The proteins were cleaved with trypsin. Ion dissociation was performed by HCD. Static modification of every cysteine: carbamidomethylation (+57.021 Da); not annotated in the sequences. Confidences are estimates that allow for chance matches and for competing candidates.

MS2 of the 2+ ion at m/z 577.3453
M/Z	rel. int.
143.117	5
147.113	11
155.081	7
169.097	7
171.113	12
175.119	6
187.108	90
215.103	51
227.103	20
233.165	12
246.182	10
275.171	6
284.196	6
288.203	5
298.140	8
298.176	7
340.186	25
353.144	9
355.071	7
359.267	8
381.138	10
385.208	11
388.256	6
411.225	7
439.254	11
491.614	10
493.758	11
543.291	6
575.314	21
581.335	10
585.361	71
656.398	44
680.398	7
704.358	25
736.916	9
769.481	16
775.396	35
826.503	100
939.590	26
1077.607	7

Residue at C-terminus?
K (lysine).

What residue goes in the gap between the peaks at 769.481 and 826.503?
For a gap of 57.022, the match is glycine (G), with residue mass 57.021.

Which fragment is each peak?
- 147.113: y1 +K
- 246.182: y2 +V
- 359.267: y3 +I
- 585.361: y5 +PE
- 656.398: y6 +A
- 769.481: y7 +L
- 826.503: y8 +G
- 939.590: y9 +I
- 215.103: b2 +DV
- 385.208: b4 +IG
- 187.108: a2
- 143.117: int(IG-CO)
- 169.097: int(AP)
- 171.113: int(IG)
- 227.103: int(PE)
- 284.196: int(IGL)
- 298.140: int(APE)
- 340.186: int(PEI)
- 411.225: int(LAPE)
- 439.254: int(PEIV)

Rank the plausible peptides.
DVIGLAPEIVK, probability 0.99

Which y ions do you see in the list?
y1, y2, y3, y5, y6, y7, y8 and y9.

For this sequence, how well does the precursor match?
Since the calculated m/z is 577.3450, the error works out to +0.5 ppm.